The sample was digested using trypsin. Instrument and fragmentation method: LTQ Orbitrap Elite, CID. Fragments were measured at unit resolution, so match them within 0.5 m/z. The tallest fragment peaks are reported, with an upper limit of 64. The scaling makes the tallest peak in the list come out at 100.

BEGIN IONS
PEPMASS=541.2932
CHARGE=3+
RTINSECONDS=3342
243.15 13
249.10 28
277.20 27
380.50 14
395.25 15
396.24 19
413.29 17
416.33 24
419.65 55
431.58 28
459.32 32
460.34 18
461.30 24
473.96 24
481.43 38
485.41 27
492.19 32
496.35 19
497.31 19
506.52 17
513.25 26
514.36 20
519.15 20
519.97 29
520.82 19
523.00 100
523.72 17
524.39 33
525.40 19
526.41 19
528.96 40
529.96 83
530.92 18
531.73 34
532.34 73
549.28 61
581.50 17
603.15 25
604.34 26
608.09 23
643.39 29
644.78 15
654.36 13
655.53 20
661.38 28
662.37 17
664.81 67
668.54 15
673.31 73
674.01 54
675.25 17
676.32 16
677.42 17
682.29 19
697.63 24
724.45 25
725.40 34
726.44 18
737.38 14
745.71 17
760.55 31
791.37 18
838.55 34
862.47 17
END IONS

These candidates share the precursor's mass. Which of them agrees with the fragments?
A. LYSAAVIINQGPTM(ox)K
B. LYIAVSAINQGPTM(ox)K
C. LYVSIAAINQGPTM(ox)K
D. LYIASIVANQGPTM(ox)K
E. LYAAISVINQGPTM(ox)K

D (LYIASIVANQGPTM(ox)K).

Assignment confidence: firm
Peak labels: y13++ (673.31); b13++ (664.81); y5 (549.28); y9++ (481.43); y4 (492.19); b7 (760.55); b6-H2O (643.39); b6 (661.38); b2 (277.20); b4 (461.30); b8++ (416.33); y7++ (396.24); y7 (791.37); y11++ (581.50); y8 (862.47); y6 (677.42); y3 (395.25)